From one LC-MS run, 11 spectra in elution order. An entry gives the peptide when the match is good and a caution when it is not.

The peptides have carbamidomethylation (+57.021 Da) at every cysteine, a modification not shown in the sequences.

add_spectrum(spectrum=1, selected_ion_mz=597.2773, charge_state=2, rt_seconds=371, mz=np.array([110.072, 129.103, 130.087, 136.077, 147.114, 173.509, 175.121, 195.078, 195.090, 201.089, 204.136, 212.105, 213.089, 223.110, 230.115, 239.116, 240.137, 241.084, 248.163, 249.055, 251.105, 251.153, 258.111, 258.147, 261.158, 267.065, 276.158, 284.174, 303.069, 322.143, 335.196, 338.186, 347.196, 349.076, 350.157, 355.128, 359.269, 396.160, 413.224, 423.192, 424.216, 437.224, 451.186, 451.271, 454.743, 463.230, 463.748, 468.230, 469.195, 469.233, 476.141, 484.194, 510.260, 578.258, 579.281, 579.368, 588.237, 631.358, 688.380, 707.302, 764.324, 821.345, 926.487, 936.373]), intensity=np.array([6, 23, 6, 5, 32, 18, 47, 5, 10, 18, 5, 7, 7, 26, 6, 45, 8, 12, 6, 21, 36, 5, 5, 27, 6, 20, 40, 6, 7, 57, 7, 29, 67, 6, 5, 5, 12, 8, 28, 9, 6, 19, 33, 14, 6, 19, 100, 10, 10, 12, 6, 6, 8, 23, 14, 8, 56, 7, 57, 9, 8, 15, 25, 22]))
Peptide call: unknown
Measured neutral mass: 1192.540 Da

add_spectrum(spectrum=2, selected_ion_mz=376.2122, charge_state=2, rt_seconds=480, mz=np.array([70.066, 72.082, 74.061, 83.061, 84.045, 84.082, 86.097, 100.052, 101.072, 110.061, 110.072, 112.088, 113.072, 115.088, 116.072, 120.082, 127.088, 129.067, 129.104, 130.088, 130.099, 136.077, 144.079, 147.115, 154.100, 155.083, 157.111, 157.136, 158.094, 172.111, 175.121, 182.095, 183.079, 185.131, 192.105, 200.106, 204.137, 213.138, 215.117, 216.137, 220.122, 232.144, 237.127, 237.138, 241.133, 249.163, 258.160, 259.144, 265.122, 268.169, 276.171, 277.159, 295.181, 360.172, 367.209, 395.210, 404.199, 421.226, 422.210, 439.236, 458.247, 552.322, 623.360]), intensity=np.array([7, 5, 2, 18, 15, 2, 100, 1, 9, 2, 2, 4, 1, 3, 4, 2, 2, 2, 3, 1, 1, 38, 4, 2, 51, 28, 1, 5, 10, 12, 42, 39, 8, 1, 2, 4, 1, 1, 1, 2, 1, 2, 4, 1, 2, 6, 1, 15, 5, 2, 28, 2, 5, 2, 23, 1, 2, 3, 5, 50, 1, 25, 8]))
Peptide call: not identified
Measured neutral mass: 750.410 Da

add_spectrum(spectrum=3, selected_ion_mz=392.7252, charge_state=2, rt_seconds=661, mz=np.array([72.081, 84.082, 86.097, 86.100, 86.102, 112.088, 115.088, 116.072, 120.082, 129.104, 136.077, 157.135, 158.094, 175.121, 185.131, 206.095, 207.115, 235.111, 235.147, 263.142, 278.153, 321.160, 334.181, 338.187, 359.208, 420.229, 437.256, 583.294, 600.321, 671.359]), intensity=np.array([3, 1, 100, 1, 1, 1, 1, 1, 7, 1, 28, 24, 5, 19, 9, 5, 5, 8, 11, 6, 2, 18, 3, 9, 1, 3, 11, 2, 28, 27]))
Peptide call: unknown
Measured neutral mass: 783.436 Da

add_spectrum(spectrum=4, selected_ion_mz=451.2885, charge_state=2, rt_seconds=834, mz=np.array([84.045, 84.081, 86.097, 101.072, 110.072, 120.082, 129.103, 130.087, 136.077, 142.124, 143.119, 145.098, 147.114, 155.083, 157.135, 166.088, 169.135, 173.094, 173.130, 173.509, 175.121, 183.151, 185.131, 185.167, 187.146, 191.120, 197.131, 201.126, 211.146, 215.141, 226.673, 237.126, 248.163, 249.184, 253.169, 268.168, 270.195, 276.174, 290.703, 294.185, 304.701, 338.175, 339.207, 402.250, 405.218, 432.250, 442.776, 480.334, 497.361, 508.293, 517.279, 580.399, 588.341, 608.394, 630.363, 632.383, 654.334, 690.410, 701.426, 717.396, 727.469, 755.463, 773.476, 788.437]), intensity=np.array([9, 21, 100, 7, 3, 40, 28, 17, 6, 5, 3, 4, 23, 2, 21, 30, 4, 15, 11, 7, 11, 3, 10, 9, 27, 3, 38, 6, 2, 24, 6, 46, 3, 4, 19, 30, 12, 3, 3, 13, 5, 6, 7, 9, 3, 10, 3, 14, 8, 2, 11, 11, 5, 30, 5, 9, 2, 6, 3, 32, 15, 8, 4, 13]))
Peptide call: no peptide assigned
Measured neutral mass: 900.562 Da

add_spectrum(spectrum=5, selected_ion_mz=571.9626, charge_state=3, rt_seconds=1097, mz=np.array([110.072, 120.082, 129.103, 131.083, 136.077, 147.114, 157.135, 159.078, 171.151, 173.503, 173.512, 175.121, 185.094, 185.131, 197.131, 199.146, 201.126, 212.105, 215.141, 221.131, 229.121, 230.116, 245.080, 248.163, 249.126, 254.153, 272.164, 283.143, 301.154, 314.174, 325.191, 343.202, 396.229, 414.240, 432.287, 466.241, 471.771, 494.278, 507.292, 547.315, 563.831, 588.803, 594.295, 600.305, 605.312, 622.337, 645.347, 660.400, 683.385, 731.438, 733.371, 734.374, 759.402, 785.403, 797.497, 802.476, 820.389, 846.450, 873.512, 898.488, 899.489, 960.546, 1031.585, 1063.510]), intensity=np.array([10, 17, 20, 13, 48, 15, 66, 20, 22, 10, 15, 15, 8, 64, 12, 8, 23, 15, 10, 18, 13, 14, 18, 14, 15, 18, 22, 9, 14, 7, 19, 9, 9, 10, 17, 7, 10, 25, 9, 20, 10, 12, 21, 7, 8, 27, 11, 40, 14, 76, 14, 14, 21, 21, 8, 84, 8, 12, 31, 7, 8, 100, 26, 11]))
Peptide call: unidentified
Measured neutral mass: 1712.866 Da

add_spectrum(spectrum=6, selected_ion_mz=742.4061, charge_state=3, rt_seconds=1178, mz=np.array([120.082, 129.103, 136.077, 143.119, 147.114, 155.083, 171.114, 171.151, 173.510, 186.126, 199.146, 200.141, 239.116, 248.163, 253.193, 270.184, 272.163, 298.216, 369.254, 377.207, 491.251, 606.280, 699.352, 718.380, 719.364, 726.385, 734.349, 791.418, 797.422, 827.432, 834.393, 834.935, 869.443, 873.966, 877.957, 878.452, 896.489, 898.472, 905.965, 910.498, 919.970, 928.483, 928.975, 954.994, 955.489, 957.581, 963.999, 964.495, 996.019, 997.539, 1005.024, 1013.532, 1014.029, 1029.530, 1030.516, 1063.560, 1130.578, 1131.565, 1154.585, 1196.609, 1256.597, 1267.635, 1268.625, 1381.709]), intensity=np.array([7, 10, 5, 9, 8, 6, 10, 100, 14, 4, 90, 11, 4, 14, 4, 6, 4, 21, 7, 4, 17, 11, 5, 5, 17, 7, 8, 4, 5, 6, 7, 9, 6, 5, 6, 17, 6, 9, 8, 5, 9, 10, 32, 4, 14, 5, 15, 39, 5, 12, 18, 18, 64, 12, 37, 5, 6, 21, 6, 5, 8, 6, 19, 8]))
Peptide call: not identified
Measured neutral mass: 2224.196 Da

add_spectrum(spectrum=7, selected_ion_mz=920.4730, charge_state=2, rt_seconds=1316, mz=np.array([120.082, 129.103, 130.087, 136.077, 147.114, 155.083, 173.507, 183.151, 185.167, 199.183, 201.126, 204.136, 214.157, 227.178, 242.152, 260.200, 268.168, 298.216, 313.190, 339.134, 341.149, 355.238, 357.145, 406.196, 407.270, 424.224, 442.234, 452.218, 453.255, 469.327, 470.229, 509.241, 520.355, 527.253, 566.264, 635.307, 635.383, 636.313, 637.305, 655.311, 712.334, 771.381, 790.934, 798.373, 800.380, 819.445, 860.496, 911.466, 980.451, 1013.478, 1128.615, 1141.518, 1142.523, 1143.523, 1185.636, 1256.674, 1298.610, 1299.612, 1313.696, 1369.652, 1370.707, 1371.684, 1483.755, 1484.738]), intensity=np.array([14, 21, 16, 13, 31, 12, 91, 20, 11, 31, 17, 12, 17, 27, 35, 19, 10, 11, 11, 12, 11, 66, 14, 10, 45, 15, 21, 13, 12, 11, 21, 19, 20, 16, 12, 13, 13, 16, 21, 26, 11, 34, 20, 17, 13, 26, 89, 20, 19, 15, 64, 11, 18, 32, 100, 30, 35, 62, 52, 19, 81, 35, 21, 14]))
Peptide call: unassigned
Measured neutral mass: 1838.931 Da

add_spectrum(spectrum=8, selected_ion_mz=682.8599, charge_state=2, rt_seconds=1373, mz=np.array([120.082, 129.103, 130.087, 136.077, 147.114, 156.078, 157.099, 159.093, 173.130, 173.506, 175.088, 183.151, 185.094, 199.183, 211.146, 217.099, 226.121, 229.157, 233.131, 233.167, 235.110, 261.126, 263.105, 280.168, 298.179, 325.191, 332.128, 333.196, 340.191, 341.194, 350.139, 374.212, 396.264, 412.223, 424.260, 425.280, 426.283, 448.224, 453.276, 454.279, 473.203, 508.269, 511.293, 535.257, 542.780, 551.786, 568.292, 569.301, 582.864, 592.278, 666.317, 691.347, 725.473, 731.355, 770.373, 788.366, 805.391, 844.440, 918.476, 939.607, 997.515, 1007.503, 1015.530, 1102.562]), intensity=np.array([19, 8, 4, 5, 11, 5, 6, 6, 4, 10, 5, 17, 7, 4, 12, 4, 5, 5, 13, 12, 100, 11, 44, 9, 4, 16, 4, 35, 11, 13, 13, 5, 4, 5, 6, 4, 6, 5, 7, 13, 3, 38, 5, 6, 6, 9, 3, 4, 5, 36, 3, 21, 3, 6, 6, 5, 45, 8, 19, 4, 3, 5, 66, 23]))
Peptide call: none found
Measured neutral mass: 1363.705 Da

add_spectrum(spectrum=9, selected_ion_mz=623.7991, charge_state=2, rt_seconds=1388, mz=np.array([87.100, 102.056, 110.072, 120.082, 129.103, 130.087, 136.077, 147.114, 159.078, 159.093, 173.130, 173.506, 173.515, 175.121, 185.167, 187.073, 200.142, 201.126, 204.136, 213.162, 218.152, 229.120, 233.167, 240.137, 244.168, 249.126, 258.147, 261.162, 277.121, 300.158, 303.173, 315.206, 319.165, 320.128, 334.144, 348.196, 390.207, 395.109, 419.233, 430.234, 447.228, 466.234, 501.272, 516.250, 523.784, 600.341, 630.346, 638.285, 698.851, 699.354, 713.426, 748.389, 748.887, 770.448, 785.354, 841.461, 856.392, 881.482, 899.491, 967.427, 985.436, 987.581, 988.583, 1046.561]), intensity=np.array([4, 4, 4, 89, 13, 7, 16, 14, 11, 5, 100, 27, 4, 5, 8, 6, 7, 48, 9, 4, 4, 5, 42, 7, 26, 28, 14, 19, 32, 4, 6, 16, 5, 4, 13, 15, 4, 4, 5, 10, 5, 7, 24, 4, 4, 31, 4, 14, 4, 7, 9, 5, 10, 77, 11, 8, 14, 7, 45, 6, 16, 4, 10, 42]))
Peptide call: LFEAFGDFDGK with an M+1 precursor
Match probability: 90%
Modifications: none
Monoisotopic mass: 1244.5714 Da
Cleavages seen: 8 of 10
Measured neutral mass: 1245.584 Da (M+1 peak)
Matched peaks: 147.114 y1, 204.136 y2, 319.165 y3, 466.234 y4, 638.285 y6, 785.354 y7, 856.392 y8, 985.436 y9, 261.162 b2, 390.207 b3, 129.103 y1-H2O, 130.087 y1-NH3, 967.427 y9-H2O, 233.167 a2, 320.128 internal FGD, 102.056 immonium E, 120.082 immonium F

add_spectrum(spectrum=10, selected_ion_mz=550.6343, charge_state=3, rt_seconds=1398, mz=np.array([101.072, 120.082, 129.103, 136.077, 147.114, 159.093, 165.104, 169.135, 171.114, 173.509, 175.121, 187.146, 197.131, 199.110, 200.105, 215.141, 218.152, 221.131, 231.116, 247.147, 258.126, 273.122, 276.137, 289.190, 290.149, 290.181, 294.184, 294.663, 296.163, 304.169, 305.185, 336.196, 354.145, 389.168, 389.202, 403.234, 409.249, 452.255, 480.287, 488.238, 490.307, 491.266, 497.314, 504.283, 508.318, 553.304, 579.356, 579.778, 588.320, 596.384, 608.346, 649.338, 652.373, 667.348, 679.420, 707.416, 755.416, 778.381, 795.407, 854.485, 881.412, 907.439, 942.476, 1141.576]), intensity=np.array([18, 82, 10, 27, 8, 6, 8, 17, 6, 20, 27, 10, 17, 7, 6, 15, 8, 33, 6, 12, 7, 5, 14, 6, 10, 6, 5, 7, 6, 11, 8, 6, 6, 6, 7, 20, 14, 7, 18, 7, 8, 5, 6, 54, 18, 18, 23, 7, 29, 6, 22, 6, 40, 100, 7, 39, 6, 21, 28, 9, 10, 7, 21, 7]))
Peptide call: unassigned
Measured neutral mass: 1648.881 Da

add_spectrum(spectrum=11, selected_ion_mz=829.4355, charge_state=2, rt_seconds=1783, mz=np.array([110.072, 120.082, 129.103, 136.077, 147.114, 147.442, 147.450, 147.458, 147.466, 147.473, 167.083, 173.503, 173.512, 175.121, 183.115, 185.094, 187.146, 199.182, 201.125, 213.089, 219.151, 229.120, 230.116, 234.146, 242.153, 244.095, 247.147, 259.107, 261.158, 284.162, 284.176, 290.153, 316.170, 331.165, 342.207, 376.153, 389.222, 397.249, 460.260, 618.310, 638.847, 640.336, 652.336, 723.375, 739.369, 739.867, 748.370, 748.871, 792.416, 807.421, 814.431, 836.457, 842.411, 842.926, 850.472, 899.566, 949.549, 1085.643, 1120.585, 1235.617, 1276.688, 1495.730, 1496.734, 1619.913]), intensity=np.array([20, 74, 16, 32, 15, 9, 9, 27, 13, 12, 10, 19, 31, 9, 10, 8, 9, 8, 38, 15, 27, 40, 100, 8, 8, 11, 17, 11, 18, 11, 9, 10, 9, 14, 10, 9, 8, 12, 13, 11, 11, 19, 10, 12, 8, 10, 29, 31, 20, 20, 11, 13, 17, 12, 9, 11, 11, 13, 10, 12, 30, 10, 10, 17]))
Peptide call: no confident match
Measured neutral mass: 1656.856 Da

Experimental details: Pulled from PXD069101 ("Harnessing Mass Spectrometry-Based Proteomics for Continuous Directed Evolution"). The sample was taken from Saccharomyces cerevisiae. Yeast OrthoRep populations carrying the Arabidopsis methionine synthases AtMS1 or AtMS2 were continuously evolved under rising selenomethionine in methionine-free medium. Label-free untargeted proteomics compared evolved with unevolved (starter) populations of each enzyme to assess target enzyme abundance and host methionine metabolic adaptation. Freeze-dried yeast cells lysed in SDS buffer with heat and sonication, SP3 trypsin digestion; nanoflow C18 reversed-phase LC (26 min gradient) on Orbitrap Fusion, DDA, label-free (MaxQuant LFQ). Experimental condition: method: nano C18 LC, Orbitrap Fusion DDA, label-free. For digestion, trypsin was used. The fragments were produced by HCD.